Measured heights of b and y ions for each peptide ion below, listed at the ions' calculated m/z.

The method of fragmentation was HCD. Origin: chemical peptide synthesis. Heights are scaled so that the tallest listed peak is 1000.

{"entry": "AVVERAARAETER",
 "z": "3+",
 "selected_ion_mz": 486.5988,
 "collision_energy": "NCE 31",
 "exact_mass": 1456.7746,
 "peaks": {"171.113": [364, "b2"],"175.119": [818, "y1"],"405.209": [182, "y3"],"427.254": [273, "b8++"],"452.236": [182, "y8++"],"527.294": [182, "b10++"],"577.817": [91, "b11++"],"605.289": [182, "y5"],"642.339": [1000, "b12++"],"644.342": [182, "y11++"]}}

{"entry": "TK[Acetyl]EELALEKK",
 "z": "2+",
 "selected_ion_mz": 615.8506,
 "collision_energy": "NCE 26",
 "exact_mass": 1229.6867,
 "peaks": {"147.113": [130, "y1"],"272.160": [600, "b2"],"275.208": [240, "y2"],"401.203": [200, "b3"],"404.250": [120, "y3"],"517.334": [110, "y4"],"530.246": [110, "b4"],"565.327": [310, "y9++"],"588.372": [200, "y5"],"643.330": [50, "b5"],"701.456": [150, "y6"],"714.367": [80, "b6"],"827.451": [50, "b7"],"830.498": [300, "y7"],"956.494": [60, "b8"],"959.541": [1000, "y8"],"1084.589": [10, "b9"],"1129.646": [20, "y9"]}}

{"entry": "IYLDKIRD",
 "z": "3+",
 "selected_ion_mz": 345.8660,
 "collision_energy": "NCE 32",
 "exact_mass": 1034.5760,
 "peaks": {"266.166": [60, "y4++"],"277.155": [60, "b2"],"290.146": [100, "y2"],"323.680": [80, "y5++"],"380.222": [110, "y6++"],"403.230": [290, "y3"],"461.753": [40, "y7++"],"531.325": [720, "y4"],"646.352": [1000, "y5"],"759.436": [330, "y6"]}}